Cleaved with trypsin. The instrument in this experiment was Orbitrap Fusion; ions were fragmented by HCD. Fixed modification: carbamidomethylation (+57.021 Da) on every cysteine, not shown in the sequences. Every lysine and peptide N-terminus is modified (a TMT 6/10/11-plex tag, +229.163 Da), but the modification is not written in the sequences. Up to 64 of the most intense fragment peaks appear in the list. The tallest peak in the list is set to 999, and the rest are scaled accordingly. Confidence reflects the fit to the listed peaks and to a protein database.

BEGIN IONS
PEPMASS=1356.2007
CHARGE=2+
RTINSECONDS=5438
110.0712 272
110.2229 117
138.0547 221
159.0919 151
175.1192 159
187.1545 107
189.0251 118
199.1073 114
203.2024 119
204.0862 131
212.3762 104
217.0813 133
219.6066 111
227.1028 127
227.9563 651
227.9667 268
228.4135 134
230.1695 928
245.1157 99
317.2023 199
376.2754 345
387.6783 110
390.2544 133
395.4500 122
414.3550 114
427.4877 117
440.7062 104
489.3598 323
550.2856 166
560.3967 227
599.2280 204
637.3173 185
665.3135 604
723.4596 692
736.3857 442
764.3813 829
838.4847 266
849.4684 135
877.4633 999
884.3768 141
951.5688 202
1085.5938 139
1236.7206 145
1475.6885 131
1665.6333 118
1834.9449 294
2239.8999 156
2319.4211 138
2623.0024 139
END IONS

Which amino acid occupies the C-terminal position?
Lysine [K].

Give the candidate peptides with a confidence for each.
STCSVLPEENEWVIDYALK (prob. 99%)

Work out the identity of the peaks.
376.2754 = y1, 489.3598 = y2, 560.3967 = y3, 723.4596 = y4, 838.4847 = y5, 951.5688 = y6, 1236.7206 = y8, 1834.9449 = y13, 317.2023 = b1, 665.3135 = b4, 764.3813 = b5, 877.4633 = b6, 1475.6885 = b11, 390.2544 = a2, 550.2856 = a3, 637.3173 = a4, 736.3857 = a5, 849.4684 = a6, 199.1073 = PE-CO internal, 227.1028 = PE internal, 599.2280 = PEENE internal, 159.0919 = imm(W), 230.1695 = whole tag

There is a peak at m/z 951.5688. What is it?
m/z 951.5688 is assigned as y6, that is, the last 6 residues (IDYALK), charge 1+.

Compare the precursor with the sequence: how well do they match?
theoretical_mz=1356.2038; error=-2.3 ppm.

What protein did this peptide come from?
LD11307p (Dmel\CG8545, A1Z909), residues 566 to 584.